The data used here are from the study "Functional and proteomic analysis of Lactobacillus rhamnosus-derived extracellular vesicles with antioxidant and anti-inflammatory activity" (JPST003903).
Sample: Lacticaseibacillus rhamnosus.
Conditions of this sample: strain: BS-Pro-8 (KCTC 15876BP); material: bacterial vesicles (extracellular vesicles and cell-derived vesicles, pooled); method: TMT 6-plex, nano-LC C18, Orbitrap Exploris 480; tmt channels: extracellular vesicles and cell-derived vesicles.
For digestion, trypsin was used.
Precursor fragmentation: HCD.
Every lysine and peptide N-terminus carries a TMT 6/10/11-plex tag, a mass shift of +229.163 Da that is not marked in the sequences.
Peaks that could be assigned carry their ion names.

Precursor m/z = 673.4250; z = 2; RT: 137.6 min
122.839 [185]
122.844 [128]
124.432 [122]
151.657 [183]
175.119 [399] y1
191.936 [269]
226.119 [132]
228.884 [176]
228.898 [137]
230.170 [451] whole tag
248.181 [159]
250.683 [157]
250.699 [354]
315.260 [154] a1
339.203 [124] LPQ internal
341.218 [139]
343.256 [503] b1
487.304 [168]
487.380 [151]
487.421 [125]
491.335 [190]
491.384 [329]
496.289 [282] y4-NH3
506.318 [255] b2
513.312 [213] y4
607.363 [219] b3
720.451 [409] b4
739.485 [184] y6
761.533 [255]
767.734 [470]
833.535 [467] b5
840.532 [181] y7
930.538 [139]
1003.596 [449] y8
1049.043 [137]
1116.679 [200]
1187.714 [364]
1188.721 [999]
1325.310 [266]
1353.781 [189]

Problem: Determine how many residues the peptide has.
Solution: Length: 9 residues.

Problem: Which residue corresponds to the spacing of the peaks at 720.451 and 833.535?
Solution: gap=113.084; residue=leucine or isoleucine (L/I); residue mass=113.084

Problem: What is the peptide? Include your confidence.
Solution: LYTILPQLR (prob. 99%)

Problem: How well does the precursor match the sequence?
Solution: Calculation gives m/z 673.4239, hence an error of +1.7 ppm.